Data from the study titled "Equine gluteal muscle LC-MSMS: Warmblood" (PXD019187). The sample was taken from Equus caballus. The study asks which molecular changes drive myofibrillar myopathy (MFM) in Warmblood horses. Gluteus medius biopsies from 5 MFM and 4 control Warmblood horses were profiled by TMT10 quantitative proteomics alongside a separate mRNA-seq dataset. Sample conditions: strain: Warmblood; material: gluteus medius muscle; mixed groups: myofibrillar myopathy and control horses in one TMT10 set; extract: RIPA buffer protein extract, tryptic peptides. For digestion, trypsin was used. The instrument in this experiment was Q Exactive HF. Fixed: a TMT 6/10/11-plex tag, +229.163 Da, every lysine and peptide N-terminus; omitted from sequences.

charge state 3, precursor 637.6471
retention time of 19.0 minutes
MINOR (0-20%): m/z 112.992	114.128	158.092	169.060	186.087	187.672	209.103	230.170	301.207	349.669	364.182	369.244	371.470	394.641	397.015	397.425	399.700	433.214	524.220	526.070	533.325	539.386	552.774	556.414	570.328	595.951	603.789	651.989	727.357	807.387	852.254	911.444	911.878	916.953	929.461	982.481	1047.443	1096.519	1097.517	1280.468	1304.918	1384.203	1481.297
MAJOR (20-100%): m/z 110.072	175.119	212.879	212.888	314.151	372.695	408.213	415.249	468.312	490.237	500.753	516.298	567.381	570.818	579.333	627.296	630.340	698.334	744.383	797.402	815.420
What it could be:
- ANTNNANANVAHGSGNR (confident)
Modified residues: only the fixed ones; Elemental formula: C72[13C]4H124N29[15N]O28; Calculated mass: 1909.9306 Da; Share of listed intensity explained: 48%; Bonds covered: 14 of 16; Protein's organism: Equus caballus; Neutral mass: 1909.919 Da; Order not shown by the fragments: S14-N16
What each peak is: 175.119 -> y_1; 433.214 -> y_4; 490.237 -> y_5; 627.296 -> y_6; 314.151 -> y_6^2+; 698.334 -> y_7; 349.669 -> y_7^2+; 797.402 -> y_8; 911.444 -> y_9; 982.481 -> y_10; 1096.519 -> y_11; 301.207 -> b_1; 415.249 -> b_2; 516.298 -> b_3; 630.340 -> b_4; 744.383 -> b_5; 815.420 -> b_6; 929.461 -> b_7; 158.092 -> y_1-NH3; 727.357 -> b_5-NH3; 1097.517 -> b_9-NH3; 186.087 -> NA internal; 209.103 -> AH internal; 110.072 -> Imm-H; 230.170 -> tag ion